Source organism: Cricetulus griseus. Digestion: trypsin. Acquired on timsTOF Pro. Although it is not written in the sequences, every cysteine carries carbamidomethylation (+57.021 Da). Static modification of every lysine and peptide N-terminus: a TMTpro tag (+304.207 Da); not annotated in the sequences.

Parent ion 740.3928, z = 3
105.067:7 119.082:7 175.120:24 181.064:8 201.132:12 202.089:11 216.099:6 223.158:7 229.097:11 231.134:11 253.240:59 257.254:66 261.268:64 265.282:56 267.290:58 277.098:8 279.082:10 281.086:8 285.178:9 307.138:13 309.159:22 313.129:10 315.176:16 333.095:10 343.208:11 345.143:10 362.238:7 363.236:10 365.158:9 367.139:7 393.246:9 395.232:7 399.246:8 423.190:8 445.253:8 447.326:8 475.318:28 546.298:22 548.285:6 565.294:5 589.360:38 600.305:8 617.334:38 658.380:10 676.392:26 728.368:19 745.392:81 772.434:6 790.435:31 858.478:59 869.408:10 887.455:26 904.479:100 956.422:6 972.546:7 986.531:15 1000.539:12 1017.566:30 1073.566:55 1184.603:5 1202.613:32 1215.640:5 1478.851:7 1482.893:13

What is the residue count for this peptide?
Residue count: 18.

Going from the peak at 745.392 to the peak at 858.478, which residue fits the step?
Peak-to-peak difference 113.086; matches leucine or isoleucine (L/I), residue mass 113.084.

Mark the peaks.
* 175.12 = y1 +R
* 445.25 = y4 +QAA
* 546.30 = y5 +T
* 617.33 = y6 +A
* 745.39 = y7 +Q
* 858.48 = y8 +L
* 986.53 = y9 +Q
* 1073.57 = y10 +S
* 1202.61 = y11 +E
* 362.24 = b1 +G
* 475.32 = b2 +I
* 589.36 = b3 +N
* 676.39 = b4 +S
* 790.44 = b5 +N
* 904.48 = b6 +N
* 1017.57 = b7 +L
* 600.31 = y6-17
* 728.37 = y7-17
* 1184.60 = y11-18
* 658.38 = b4-18
* 887.46 = b6-17
* 1000.54 = b7-17
* 447.33 = a2
* 216.10 = int. SQ

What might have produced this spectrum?
  GINSNNLESQLQATQAAR: 0.99

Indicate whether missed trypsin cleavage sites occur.
None.